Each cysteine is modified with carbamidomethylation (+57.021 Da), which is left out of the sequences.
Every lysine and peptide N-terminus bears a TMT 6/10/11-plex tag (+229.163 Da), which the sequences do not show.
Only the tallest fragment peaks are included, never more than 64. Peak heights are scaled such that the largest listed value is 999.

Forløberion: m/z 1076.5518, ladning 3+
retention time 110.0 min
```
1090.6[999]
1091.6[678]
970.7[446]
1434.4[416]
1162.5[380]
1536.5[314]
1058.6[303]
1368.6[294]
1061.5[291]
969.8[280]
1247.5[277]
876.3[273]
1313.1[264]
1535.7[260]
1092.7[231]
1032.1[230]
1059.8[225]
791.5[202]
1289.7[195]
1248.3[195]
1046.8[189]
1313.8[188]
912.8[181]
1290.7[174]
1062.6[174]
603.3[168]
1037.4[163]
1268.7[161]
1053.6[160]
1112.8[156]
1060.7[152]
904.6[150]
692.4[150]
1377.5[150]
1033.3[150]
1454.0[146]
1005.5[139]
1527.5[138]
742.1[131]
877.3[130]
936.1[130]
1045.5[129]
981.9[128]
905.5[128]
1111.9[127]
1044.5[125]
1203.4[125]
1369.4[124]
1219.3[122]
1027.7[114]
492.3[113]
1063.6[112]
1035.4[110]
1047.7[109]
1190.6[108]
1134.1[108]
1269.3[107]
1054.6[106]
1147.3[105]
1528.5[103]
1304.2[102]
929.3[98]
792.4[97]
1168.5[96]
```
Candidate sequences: no confident match
Measured neutral mass: 3226.634 Da

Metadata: Species of origin: Homo sapiens. Experimental condition: material: GFP-trap pulldown from cultured cells; treatment: GFP-trap pull-down; method: TMT 10plex, high-pH fractionated, SPS-MS3, Proteome Discoverer result file. The proteins underwent trypsin digestion. For these spectra the fragmentation method was CID. Fragment m/z values are accurate only to about 0.5.